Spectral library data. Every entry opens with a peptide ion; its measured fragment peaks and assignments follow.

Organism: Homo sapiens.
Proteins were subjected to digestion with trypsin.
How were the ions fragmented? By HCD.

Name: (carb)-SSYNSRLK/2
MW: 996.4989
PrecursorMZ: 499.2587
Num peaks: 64
70.066 9
72.081 9
84.045 8
84.081 27 imm(K-NH3)
86.097 17 imm(L/I)
87.056 3 imm(N)
103.051 16 a1
110.072 14
129.066 8
129.102 26 y1-H2O
130.086 18 y1-NH3
131.045 22 b1
133.043 3
136.076 100 imm(Y)
147.076 15
147.113 29 y1
157.061 3
175.072 11
182.055 3
183.113 8
200.067 26 b2-H2O
201.123 12
223.108 25
223.155 3
251.150 3
260.197 3 y2
278.113 3 int(YN)
309.190 4 y5++
320.123 3
336.120 6
353.146 3 a3
375.236 3
382.210 3 y6-NH3++
384.692 2
390.722 28 y6++
416.298 7 y3
425.233 4 y7-H2O++
434.237 33 y7++
451.232 9
459.743 2
460.232 6
468.749 7
469.246 8
477.754 70
481.247 4
485.321 3 y4-H2O
489.275 8
490.244 4
490.744 26 prec-NH3++
503.330 33 y4
513.352 3
590.802 8
599.360 4 y5-H2O
600.350 18 y5-NH3
617.374 72 y5
619.309 7
661.857 4
738.310 3 b6
763.415 8 y6-NH3
768.371 6
780.440 28 y6
781.432 9
867.472 16 y7
868.464 8
Conf.: 0.99

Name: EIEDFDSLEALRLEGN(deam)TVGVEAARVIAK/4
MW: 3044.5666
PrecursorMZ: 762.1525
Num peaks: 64
215.139 99 a2
217.082 13 int(N(deam)T)
218.151 20 y2
225.124 31 b2-H2O
227.067 16 int(ED-H2O)
235.108 17
243.134 24 b2
245.077 34 int(ED)
354.166 13 b3-H2O
469.192 38 b4-H2O
496.759 12
507.313 20 y10++
570.288 20
656.713 20 y19+++
663.320 18
671.382 16
695.658 27
699.733 16 y20+++
700.066 23 y20+++ isotope
728.481 17 y7
728.906 35
737.091 12
737.410 16
737.754 26
738.401 11
744.860 13
766.435 48 y22+++
773.918 18
778.443 35
804.440 17
804.779 66 y23+++
822.437 35
839.444 18
839.935 14
853.465 15
853.799 46 y24+++
857.523 44 y8
859.972 15
860.471 22
892.143 48 y25+++
909.475 14
929.151 19
934.832 14
935.161 75 y26+++
936.468 13
956.591 12 y9
961.472 21
967.481 12
984.565 13 y19++
985.526 12
992.517 12
994.513 29
994.979 12
995.497 22
996.583 13 y10-NH3
1013.613 100 y10
1034.981 15
1049.087 20 y20++
1098.583 12
1112.663 14
1139.566 28
1149.149 13 y22++
1197.691 17
1207.161 13
Conf.: 0.98

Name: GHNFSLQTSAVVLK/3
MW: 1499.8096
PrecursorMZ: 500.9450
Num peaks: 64
101.072 43 imm(Q)
110.072 58 imm(H)
115.087 11
120.081 31 imm(F)
129.066 14
129.103 15 y1-H2O
130.087 8 y1-NH3
136.076 12
147.113 28 y1
173.129 29
195.088 37 b2
223.108 10
228.135 14
242.150 9 int(LQ)
249.117 9
258.145 9 int(SAV)
260.197 13 y2
293.692 7
305.658 15
309.130 8 b3
357.213 7 int(SAVV)
359.265 27 y3
371.717 10
380.982 37
381.704 13
414.253 26 y8-H2O++
432.210 12
435.732 12
456.199 8 b4
458.333 13 y4
468.738 7
477.725 8 b9-H2O++
489.599 12
492.694 8
495.276 8
515.236 10 a5
525.221 49 b5-H2O
529.371 39 y5
538.799 9
543.232 57 b5
569.293 8
585.373 22
586.373 39
616.404 61 y6
638.304 35 b6-H2O
645.372 16
656.315 42 b6
665.345 9
717.451 100 y7
762.403 11
767.308 9
767.343 9 b7-NH3
772.477 11
791.520 8
799.446 27
810.470 14
816.097 8
828.482 41 y8-NH3
845.507 12 y8
904.007 7
1108.025 8
1200.176 8
1334.958 9
1436.018 9
Conf.: 0.99

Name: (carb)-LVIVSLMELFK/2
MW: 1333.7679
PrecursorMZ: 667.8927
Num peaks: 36
120.081 1 imm(F)
129.102 10 a1
147.113 3 y1
157.097 20 b1
185.164 5 int(VI-CO)
213.160 4 int(VI)
224.126 1
228.171 1 a2
240.232 100
256.165 25 b2
270.207 2
272.294 3
276.232 3
277.216 2
292.226 3
294.181 3 y2
294.243 5
296.256 1
326.163 2
343.296 15
359.028 1
369.249 11 b3
374.173 2 int(LME)
391.331 6
398.254 2
407.266 2 y3
441.239 3
468.317 3 b4
536.310 2 y4
537.337 1 b5-H2O
556.283 1
780.431 2 y6
867.466 15 y7
966.534 15 y8
1079.622 7 y9
1178.673 1 y10
Conf.: 0.99